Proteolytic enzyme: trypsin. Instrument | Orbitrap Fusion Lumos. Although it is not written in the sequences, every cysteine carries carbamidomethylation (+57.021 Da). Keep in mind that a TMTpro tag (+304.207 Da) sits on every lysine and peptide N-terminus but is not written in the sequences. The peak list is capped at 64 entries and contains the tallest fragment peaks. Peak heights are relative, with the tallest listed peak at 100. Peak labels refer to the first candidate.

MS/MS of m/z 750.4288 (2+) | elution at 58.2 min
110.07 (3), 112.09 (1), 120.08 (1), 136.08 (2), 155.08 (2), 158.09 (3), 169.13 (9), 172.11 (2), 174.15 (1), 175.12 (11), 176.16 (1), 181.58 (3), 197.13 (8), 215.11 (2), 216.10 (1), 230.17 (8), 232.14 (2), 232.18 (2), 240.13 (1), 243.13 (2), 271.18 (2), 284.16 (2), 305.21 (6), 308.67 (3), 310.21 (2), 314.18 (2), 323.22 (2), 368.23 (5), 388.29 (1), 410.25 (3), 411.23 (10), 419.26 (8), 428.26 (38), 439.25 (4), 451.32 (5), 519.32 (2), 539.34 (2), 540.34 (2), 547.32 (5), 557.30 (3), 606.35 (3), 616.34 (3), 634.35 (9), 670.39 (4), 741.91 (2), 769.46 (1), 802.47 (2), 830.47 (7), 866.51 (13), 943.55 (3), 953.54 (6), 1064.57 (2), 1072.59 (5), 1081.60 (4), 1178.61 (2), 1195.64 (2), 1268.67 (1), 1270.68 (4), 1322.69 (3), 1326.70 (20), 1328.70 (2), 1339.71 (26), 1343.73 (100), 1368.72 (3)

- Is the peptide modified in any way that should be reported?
  Negative.

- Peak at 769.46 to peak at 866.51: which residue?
  That is a gap of 97.05, so it matches proline (P) (residue mass 97.05).

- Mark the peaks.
  428.26 is y4 | 866.51 is y8 | 175.12 is y1 | 411.23 is y4-NH3 | 634.35 is b3 | 419.26 is b1 | 830.47 is b5 | 953.54 is y9 | 305.21 is intact tag | 1072.59 is b7 | 547.32 is b2 | 1081.60 is y10 | 439.25 is internal-PVLE | 670.39 is y6 | 943.55 is b6 | 557.30 is y5 | 158.09 is y1-NH3 | 410.25 is y4-H2O | 606.35 is a3 | 616.34 is b3-H2O | 232.14 is y2 | 741.91 is parent-NH3^2+ | 519.32 is a2 | 215.11 is y2-NH3 | 802.47 is a5 | 314.18 is y3-NH3 | 284.16 is internal-SPV | 1064.57 is y10-NH3 | 310.21 is internal-PVL | 112.09 is immonium R-NH3 | 769.46 is y7

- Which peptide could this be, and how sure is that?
  NQSPVLEPVGR 0.99

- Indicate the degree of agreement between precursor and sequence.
  The m/z calculates to 750.4287, so the error is +0.1 ppm.

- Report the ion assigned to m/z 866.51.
  m/z 866.51 is assigned as y8, that is, the last 8 residues (PVLEPVGR), charge 1+.

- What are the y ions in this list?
  y1, y2, y4, y5, y6, y7, y8, y9 and y10.

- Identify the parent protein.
  Ribosomal protein S6 kinase alpha-3 (Rps6ka3, P18654), residues 713 to 723.